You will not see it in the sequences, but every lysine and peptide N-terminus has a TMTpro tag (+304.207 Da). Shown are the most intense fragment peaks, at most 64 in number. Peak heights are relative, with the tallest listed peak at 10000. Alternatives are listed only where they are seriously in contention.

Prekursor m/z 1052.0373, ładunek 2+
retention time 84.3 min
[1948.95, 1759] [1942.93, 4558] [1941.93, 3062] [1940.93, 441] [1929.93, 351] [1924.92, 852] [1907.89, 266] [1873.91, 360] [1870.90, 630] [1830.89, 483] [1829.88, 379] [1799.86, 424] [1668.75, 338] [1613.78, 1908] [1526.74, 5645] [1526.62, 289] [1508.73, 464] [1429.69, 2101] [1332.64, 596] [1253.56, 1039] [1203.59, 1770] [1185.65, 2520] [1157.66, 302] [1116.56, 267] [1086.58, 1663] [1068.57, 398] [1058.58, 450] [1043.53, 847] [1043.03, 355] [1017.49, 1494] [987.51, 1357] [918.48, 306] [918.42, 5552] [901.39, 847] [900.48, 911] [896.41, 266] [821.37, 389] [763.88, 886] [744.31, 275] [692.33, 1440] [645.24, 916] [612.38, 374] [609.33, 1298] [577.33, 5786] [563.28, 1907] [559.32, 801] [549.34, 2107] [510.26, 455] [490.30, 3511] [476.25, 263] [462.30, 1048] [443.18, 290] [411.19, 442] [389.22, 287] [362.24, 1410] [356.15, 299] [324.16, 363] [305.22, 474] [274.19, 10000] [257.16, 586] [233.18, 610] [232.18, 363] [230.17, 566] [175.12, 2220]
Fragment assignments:
y1 +R	175.12
y2 +V	274.19
y3 +D	389.22
y4 +S	476.25
y5 +S	563.28
y6 +E	692.33
y7 +E	821.37
y8 +P	918.42
y9 +V	1017.49
y10 +V	1116.56
y11 +S	1203.59
y12 +E	1332.64
y13 +P	1429.69
y14 +P	1526.74
y14++	763.88
y15 +S	1613.78
b1 +G	362.24
b2 +Q	490.30
b3 +S	577.33
b6 +PPE	900.48
b7 +S	987.51
b8 +V	1086.58
b9 +V	1185.65
b15	1829.88
y2-NH3	257.16
y8-NH3	901.39
y14-H2O	1508.73
b3-H2O	559.32
b8-H2O	1068.57
a2	462.30
a3	549.34
a8	1058.58
a9	1157.66
parent-H2O++	1043.03
parent-NH3++	1043.53
int. PPE	324.16
int. PEE	356.15
int. SPPE	411.19
int. PEES	443.18
int. PPESV	510.26
int. PPESVV	609.33
int. PEESSD	645.24
cleaved tag	305.22
b15 13C	1830.89
Top candidate: GQSPPESVVPEESSDVR
Confidence in the match: 99%
Mods: only the fixed ones
Elemental formula: C82[13C]7H144N22[15N]2O34
Precursor error: +7.0 ppm

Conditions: Sample source (organism): Mus musculus. Conditions of this sample: run type: fraction series; material: hippocampus; fraction: 11. Cleaved with trypsin. Spectra from Orbitrap Exploris 480, fragmentation method HCD.